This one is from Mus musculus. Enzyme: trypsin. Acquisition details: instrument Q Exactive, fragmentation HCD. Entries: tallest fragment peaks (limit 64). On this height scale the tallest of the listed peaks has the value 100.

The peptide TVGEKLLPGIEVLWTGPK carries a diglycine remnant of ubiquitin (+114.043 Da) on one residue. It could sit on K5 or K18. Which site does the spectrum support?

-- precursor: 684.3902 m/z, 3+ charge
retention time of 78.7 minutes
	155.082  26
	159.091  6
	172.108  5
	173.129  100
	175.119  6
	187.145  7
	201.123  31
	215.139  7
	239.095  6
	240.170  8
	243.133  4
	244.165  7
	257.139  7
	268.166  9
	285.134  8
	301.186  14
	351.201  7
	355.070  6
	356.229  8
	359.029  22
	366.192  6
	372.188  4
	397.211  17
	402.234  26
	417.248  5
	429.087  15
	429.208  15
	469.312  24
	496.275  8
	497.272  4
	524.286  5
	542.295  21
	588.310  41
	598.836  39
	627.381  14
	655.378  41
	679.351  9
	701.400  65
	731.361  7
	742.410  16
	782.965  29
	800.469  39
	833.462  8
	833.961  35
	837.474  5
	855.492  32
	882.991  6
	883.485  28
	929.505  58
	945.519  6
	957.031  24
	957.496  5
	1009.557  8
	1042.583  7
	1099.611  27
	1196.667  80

Assigned site K5: TVGEK[GG]LLPGIEVLWTGPK. The assignment to K5 agrees with y6 at 701.400, y8 at 929.505 and y11 at 1196.667, while the assignment to K18 does not.

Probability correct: 99%
Annotation: int(PG) 155.082, immonium W 159.091, a2 173.129, b2 201.123, int(IE-CO) 215.139, int(IE) 243.133, y2 244.165, int(LPG) 268.166, y3 301.186, y6++ 351.201, int(K[GG]L) 356.229, int(EK[GG]) 372.188, y4 402.234, int(GEK[GG]) 429.208, int(K[GG]LL) 469.312, b9-H2O++ 496.275, int(GEK[GG]L) 542.295, y5 588.310, y11++ 598.836, y12++ 655.378, y6 701.400, b6 742.410, y7 800.469, b7-H2O 837.474, b7 855.492, y8 929.505, b9 1009.557, y9 1042.583, y10 1099.611, y11 1196.667